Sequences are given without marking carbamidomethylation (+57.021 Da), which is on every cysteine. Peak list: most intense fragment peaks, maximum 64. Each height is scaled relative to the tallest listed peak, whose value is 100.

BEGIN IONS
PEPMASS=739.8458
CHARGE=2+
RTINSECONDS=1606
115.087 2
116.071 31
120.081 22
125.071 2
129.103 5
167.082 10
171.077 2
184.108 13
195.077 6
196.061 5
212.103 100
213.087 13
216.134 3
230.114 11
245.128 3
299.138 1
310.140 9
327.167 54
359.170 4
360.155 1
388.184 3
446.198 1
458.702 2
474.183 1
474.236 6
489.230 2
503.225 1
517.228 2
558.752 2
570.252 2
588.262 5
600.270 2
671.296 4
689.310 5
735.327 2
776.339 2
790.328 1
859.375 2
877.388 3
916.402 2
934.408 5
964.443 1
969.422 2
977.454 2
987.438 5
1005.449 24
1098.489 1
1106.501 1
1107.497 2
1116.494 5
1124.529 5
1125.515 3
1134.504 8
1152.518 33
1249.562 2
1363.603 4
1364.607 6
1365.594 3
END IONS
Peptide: SKGDEATSTGAFPNP
Match confidence: confident, 99%
Next best: none close
PTMs: none; Bond coverage: 12 of 14; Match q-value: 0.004; Protein's organism: Mus musculus; Measured neutral mass: 1477.677 Da; Order not shown by the fragments: S1-K2, G3-D4
Marked peaks: y1 at 116.071, Imm-F at 120.081, y2-18 at 212.103, y2-17 at 213.087, b2 at 216.134, y2 at 230.114, int FP at 245.128, y3-17 at 310.140, y3 at 327.167, int FPN at 359.170, b4 at 388.184, b10-18^2 at 458.702, y4 at 474.236, a5 at 489.230, b11^2 at 503.225, b5 at 517.228, b6-18 at 570.252, b6 at 588.262, b7-18 at 671.296, b7 at 689.310, b8 at 776.339, b9-18 at 859.375, b9 at 877.388, b10-18 at 916.402, b10 at 934.408, a11 at 977.454, b11-18 at 987.438, b11 at 1005.449, a12 at 1124.529, b12-18 at 1134.504, b12 at 1152.518, b13 at 1249.562, b14 at 1363.603, b14 13C at 1364.607

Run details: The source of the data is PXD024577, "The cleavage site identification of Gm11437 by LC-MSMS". Sample from Mus musculus. Conditions of this sample: strain: Sf9 cells; material: purified protein from culture medium (gel band); genotype: expression of mouse Gm11437-FLAG-His; extract: in-gel digestion. Digestion protease: trypsin. Recorded on Q Exactive.